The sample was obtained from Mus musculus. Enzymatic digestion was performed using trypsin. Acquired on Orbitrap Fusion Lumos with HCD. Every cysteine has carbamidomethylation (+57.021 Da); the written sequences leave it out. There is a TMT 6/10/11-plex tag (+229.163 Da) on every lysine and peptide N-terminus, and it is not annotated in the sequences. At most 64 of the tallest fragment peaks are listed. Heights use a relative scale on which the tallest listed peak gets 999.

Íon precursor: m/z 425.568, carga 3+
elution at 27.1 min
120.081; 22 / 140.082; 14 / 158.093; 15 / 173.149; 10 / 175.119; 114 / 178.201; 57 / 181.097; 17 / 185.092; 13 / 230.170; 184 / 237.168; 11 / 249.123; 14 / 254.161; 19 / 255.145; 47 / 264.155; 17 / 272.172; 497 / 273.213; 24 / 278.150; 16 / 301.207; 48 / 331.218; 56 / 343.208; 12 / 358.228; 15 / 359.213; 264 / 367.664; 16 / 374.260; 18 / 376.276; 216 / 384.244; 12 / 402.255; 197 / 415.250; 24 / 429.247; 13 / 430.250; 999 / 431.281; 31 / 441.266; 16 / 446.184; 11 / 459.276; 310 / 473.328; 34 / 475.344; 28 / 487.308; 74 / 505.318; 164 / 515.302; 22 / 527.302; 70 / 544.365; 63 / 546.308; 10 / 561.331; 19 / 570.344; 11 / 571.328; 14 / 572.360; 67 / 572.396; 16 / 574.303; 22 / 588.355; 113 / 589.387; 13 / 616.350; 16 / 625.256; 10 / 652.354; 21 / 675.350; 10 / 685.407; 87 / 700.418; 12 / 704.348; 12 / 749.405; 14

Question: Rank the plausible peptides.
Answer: ATGLQTSDPR
Confidence: confident, 99%

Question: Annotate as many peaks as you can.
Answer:
- y2, 272.172
- b3, 459.276
- b2, 402.255
- intact tag, 230.170
- y1, 175.119
- b4, 572.360
- a4, 544.365
- b1, 301.207
- y2-NH3, 255.145
- a3, 431.281
- a1, 273.213
- y2-H2O, 254.161
- a2, 374.260
- b3-H2O, 441.266
- y1-NH3, 158.093
- b2-H2O, 384.244
- b5, 700.418

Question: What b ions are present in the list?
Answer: b1, b2, b3, b4 and b5.

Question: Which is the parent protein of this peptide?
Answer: Glutaminase liver isoform, mitochondrial (Gls2, Q571F8), residues 98 to 107.

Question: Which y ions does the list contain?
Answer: y1 and y2.